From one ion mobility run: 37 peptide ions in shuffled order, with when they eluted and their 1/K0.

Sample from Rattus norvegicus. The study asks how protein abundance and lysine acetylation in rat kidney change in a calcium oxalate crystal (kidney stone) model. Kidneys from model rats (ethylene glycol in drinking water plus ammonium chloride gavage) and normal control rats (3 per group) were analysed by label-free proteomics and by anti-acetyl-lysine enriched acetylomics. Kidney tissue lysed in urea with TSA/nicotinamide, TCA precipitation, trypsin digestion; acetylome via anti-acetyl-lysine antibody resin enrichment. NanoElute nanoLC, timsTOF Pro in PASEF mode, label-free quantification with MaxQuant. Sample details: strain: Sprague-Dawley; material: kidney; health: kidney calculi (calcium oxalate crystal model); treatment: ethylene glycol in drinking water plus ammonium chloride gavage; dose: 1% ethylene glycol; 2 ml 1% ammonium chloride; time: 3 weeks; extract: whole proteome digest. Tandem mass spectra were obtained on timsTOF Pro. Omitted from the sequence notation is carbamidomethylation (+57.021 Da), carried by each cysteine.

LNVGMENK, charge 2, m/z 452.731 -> 1/K0 0.813, RT 16.2 min
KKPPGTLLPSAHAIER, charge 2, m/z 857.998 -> 1/K0 1.120, RT 20.2 min
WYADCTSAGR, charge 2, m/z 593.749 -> 1/K0 0.883, RT 17.8 min
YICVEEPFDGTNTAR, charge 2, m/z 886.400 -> 1/K0 1.113, RT 48.7 min
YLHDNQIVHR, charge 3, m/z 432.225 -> 1/K0 0.779, RT 10.2 min
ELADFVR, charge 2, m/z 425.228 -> 1/K0 0.802, RT 37.6 min
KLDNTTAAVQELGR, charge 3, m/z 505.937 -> 1/K0 0.822, RT 27.3 min
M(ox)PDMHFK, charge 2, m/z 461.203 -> 1/K0 0.823, RT 13.9 min
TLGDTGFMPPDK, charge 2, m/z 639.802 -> 1/K0 0.955, RT 41.5 min
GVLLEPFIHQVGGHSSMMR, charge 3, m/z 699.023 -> 1/K0 0.986, RT 60.4 min
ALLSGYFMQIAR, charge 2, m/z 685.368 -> 1/K0 1.000, RT 77.5 min
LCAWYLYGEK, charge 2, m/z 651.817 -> 1/K0 0.981, RT 57.5 min
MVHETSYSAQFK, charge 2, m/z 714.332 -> 1/K0 1.012, RT 18.4 min
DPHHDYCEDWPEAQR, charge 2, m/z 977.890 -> 1/K0 1.134, RT 23.5 min
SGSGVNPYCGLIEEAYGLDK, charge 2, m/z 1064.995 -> 1/K0 1.236, RT 77.1 min
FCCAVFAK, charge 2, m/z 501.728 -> 1/K0 0.893, RT 33.4 min
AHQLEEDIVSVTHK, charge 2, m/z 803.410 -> 1/K0 1.109, RT 29.7 min
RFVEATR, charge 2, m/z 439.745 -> 1/K0 0.834, RT 8.1 min
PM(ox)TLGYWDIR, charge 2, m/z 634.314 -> 1/K0 0.964, RT 57.6 min
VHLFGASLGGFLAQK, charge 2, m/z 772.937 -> 1/K0 1.087, RT 69.8 min
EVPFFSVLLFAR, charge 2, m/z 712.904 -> 1/K0 1.004, RT 85.6 min
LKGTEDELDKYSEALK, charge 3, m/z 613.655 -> 1/K0 0.886, RT 35.8 min
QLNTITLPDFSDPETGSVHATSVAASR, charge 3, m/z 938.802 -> 1/K0 1.075, RT 65.8 min
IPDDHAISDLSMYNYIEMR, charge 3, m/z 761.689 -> 1/K0 0.959, RT 73.5 min
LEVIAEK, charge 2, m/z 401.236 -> 1/K0 0.775, RT 21.1 min
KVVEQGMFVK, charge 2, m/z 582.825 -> 1/K0 0.940, RT 21.9 min
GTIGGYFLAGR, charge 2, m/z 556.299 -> 1/K0 0.910, RT 52.6 min
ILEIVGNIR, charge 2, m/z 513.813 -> 1/K0 0.852, RT 53.9 min
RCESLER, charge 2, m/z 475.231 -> 1/K0 0.851, RT 6.5 min
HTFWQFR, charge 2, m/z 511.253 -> 1/K0 0.835, RT 42.8 min
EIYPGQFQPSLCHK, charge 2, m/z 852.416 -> 1/K0 1.102, RT 42.1 min
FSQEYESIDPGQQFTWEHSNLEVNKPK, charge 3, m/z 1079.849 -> 1/K0 1.118, RT 55.7 min
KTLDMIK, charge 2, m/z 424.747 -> 1/K0 0.817, RT 15.8 min
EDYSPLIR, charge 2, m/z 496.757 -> 1/K0 0.869, RT 34.9 min
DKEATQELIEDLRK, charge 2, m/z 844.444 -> 1/K0 1.142, RT 41.7 min
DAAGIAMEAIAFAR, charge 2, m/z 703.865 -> 1/K0 1.081, RT 79.6 min
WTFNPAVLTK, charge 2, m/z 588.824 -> 1/K0 0.898, RT 66.6 min